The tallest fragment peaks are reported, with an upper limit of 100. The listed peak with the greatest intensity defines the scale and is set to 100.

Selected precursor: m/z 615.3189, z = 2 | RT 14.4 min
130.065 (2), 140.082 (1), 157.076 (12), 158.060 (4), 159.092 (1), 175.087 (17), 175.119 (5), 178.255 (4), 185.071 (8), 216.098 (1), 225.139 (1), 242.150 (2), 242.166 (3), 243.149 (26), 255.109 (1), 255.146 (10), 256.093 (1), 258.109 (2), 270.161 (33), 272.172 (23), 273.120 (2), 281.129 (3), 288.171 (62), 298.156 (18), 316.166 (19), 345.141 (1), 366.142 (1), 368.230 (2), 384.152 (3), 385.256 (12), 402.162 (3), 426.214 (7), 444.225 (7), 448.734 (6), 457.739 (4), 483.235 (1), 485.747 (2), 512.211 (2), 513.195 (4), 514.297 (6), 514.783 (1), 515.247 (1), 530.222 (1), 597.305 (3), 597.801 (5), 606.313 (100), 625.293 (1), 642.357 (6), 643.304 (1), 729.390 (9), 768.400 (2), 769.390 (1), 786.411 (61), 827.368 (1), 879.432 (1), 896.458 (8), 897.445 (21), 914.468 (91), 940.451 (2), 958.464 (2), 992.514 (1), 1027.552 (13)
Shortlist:
#1 W(ox)LQGSQELPR: good, 90%
PTMs: oxidation on W1 | Chemical formula: C54H84N16O17 | Monoisotopic mass: 1228.6200 Da | Backbone bonds with an ion: 9 of 9 | Neutral mass: 1228.623 Da
Peak identities:
175.119 y1
272.172 y2
385.256 y3
514.297 y4
642.357 y5
729.390 y6
786.411 y7
914.468 y8
457.739 y8 2+
1027.552 y9
316.166 b2
444.225 b3
958.464 b8
255.146 y2-NH3
368.230 y3-NH3
768.400 y7-H2O
769.390 y7-NH3
896.458 y8-H2O
897.445 y8-NH3
448.734 y8-H2O 2+
298.156 b2-H2O
426.214 b3-H2O
483.235 b4-H2O
827.368 b7-H2O
940.451 b8-H2O
175.087 a1
288.171 a2
606.313 parent-H2O 2+
216.098 int. SQ
242.150 int. LQ
255.109 int. QGS-H2O
258.109 int. QE
273.120 int. QGS
345.141 int. SQE
402.162 int. GSQE
159.092 W immonium

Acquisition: Organism: Homo sapiens. Protease for the digest: trypsin. Fragmentation: HCD; instrument: Orbitrap Fusion Lumos.